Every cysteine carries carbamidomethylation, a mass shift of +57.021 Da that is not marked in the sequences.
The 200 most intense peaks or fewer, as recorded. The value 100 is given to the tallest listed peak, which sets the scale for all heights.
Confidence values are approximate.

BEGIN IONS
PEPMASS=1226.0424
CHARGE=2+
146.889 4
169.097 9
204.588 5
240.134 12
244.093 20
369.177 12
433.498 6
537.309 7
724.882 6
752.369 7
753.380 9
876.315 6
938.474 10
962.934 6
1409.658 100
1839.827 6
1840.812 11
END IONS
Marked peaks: y6 752.369, y7 +W 938.474, y16 1839.827, b2 +DQ 244.093
What it could be:
- DQPAAEGSSEAPQNMWSEEFIK: uncertain
Measured neutral mass: 2450.070 Da

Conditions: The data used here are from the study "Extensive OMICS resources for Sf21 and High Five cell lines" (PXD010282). Species listed for the study: Spodoptera frugiperda and Trichoplusia ni. Experimental condition: strain: High Five; material: cells; extract: tryptic peptides, high pH reversed-phase prefractionated; method: MaxQuant Andromeda peak list, HCD FTMS. Peptides were generated by digestion with trypsin. Fragment m/z values are singly charged equivalents where a charge could be assigned, and as recorded otherwise.